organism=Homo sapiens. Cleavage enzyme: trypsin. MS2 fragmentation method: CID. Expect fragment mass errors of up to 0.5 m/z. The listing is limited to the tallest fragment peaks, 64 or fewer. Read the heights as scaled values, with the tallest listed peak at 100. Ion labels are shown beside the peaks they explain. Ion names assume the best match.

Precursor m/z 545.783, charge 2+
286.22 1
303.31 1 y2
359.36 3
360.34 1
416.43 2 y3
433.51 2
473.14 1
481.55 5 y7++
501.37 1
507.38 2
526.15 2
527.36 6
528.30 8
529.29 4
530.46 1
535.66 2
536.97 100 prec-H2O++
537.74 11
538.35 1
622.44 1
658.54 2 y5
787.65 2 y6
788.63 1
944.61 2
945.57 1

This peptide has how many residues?
It has 8 residues.

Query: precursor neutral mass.
The calculation (m/z − 1.00728) × 2 returns 1089.551 Da.

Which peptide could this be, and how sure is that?
EC[Propionamide]EEIIRK
Estimated probability: 90%
Could also be: none

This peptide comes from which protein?
Fibrinogen beta chain (FGB, P02675), residues 240 to 247.

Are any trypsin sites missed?
Yes; the enzyme missed 1, after R7.